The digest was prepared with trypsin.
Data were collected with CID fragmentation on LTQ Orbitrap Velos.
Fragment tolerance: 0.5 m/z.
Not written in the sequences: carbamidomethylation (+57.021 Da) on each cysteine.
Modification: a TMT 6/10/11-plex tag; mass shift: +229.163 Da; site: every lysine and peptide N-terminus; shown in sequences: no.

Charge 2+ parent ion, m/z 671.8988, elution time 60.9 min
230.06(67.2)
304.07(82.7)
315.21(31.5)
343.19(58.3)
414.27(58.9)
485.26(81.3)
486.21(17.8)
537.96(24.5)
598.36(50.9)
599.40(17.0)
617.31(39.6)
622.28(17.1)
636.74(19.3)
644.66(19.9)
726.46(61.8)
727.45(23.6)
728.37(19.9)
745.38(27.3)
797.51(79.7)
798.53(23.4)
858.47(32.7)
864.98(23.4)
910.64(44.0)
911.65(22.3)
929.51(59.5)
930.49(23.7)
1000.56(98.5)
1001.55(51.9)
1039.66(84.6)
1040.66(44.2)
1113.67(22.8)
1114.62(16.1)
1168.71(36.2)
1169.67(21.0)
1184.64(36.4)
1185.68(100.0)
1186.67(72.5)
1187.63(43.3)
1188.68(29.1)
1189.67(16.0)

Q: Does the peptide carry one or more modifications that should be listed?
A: No, there is none to report.

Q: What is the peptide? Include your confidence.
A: LAALQALEER
Match probability: 0.99
Runners-up: none

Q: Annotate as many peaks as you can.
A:
- 304.07: y2
- 315.21: a1
- 343.19: b1
- 414.27: b2
- 485.26: b3
- 486.21: b3 isotope
- 598.36: b4
- 599.40: b4 isotope
- 617.31: y5
- 726.46: b5
- 727.45: b5 isotope
- 745.38: y6
- 797.51: b6
- 798.53: b6 isotope
- 858.47: y7
- 910.64: b7
- 911.65: b7 isotope
- 929.51: y8
- 930.49: y8 isotope
- 1000.56: y9
- 1001.55: y9 isotope
- 1039.66: b8
- 1040.66: b8 isotope
- 1168.71: b9
- 1169.67: b9 isotope

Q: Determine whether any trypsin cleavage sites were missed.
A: Zero missed sites.

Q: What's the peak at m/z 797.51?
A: m/z 797.51 is assigned as b6, that is, the first 6 residues (LAALQA), charge 1+.

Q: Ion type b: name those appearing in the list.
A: b1, b2, b3, b4, b5, b6, b7, b8 and b9.